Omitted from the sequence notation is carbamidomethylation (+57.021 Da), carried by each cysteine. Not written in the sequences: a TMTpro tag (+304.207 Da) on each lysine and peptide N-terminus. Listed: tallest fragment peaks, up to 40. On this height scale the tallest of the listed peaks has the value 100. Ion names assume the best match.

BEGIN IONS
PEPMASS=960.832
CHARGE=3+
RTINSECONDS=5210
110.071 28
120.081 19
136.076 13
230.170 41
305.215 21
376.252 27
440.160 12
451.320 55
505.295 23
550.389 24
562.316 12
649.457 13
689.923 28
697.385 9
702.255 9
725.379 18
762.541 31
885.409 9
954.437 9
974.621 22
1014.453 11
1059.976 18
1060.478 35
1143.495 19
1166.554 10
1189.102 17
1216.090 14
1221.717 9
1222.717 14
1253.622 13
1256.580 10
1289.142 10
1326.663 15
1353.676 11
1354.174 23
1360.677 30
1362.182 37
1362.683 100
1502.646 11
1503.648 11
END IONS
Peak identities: 451.320 is y1+ +K | 550.389 is y2+ +V | 649.457 is y3+ +V | 762.541 is y4+ +I | 974.621 is y6+ +PD | 689.923 is y9++ +TFR | 376.252 is b1+ +A | 505.295 is b2+ +E | 562.316 is b3+ +G | 725.379 is b4+ +Y | 885.409 is b5+ +C | 1014.453 is b6+ +E | 1143.495 is b7+ +E | 1256.580 is b8+ +L | 1502.646 is b10+ +MD | 1059.976 is b15++ | 697.385 is a4+ | 120.081 is immonium F | 136.076 is immonium Y | 305.215 is tag ion | 1060.478 is b15++ M+1 | 1503.648 is b10+ M+1
Sequence: AEGYCEELMDTFRPDIVVK
Assignment confidence: 99%
Alternative assignments: none
Calculated mass: 2879.4694 Da
Source protein: F-box only protein 6 (Fbxo6, Q9QZN4)
Stretches of unproven order: M9-D10, T11-R13, P14-D15

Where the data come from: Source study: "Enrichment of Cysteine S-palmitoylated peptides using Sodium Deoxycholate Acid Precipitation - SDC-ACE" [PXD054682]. Species in the dataset: Acyrthosiphon pisum and Mus musculus. Experimental condition: material: tissue membrane protein fraction (pooled TMT mix of six tissues); tmt channels: kidney, heart, brain, liver, brown adipose tissue, white adipose tissue (2 replicates each), tissue mixture; extract: SDC-ACE enriched de-palmitoylated peptides; method: TMTpro labelling, high pH RP fractionation, Orbitrap Exploris 480, HCD; fraction: high pH fraction 05. Peptides were generated by digestion with trypsin. Fragmentation type: HCD.